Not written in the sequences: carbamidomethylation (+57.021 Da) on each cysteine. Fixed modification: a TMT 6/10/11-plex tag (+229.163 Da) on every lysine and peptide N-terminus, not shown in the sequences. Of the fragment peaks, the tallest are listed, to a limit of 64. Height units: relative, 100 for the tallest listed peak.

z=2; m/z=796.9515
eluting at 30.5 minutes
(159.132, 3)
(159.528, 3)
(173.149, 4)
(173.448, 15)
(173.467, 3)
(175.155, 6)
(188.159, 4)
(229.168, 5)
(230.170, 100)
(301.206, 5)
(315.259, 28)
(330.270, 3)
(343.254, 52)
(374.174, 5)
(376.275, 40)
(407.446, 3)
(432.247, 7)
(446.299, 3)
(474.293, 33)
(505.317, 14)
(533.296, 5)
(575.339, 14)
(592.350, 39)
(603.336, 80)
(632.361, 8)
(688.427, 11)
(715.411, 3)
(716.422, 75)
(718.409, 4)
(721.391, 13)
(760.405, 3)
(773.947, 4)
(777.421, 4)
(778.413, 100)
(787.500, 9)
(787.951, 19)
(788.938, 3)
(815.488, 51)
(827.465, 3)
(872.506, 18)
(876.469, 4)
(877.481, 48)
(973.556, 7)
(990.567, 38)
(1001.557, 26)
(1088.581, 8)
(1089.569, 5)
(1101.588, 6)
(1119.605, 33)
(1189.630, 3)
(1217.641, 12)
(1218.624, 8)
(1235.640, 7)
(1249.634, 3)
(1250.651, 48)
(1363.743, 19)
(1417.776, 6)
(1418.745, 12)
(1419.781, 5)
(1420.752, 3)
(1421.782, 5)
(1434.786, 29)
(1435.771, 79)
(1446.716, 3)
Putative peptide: LMELVGESEK (99%)
Molecular formula: C64[13C]8H123N13[15N]2O22S
Theoretical neutral mass: 1591.8897 Da
Error: -0.8 ppm
Share of listed intensity explained: 75%
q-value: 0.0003
Neutral mass: 1591.888 Da
Ion assignments: 230.17 tag ion | 315.26 a1 | 343.25 b1 | 374.17 MEL internal | 376.28 y1 | 446.30 a2 | 474.29 b2 | 505.32 y2 | 575.34 a3 | 592.35 y3 | 603.34 b3 | 688.43 a4 | 716.42 b4 | 721.39 y4 | 760.41 y5-H2O | 778.41 y5 | 787.95 precursor-H2O²⁺ | 815.49 b5 | 872.51 b6 | 877.48 y6 | 973.56 a7 | 990.57 y7 | 1001.56 b7 | 1088.58 b8 | 1101.59 y8-H2O | 1119.61 y8 | 1250.65 y9

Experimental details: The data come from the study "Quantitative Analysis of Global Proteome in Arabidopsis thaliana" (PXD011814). Taxonomy: Arabidopsis thaliana. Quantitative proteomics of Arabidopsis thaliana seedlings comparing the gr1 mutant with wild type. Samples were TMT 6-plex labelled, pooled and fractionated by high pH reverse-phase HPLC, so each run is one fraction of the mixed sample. Sample conditions: material: seedling. Proteins were proteolysed with trypsin. Fragmentation: HCD; instrument: Q Exactive.